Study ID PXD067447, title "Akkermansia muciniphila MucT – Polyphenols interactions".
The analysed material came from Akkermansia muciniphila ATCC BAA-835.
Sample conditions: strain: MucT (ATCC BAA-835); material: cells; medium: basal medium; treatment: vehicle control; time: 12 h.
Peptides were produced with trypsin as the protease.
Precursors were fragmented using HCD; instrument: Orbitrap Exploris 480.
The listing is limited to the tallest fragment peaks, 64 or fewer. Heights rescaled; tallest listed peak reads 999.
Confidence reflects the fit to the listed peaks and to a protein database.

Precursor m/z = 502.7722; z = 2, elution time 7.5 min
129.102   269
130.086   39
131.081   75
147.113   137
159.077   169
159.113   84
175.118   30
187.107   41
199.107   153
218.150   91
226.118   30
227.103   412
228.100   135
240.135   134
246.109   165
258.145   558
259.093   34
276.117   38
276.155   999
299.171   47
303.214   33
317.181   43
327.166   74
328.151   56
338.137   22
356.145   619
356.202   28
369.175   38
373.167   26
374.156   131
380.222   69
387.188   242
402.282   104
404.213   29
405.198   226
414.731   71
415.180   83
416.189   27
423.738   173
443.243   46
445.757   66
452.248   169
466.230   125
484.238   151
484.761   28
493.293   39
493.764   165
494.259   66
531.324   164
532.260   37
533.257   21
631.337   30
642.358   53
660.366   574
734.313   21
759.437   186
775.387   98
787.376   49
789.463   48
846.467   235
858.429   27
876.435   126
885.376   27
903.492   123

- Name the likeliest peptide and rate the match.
  TGSVEEVRK
Reliability: 99%

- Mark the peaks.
  129.102: y1-18, 130.086: y1-17, 131.081: a2, 147.113: y1, 159.077: b2, 228.100: b3-18, 246.109: b3, 303.214: y2, 327.166: b4-18, 380.222: y6(2+), 402.282: y3, 414.731: y7-18(2+), 423.738: y7(2+), 443.243: y8-18(2+), 452.248: y8(2+), 493.764: parent-18(2+), 494.259: parent-17(2+), 531.324: y4, 642.358: y5-18, 660.366: y5, 759.437: y6, 846.467: y7, 858.429: b8, 903.492: y8

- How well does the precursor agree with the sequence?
  Calculated m/z: 502.7722; error: 0.0 ppm.

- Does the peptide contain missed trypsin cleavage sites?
  1, after R8.

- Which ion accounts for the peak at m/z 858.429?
  Ion b8 is the peak at m/z 858.429: the first 8 residues (TGSVEEVR), charge 1+.

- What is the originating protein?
  Alpha-glucan phosphorylase (Amuc_0235, B2UMC9), residues 201 to 209.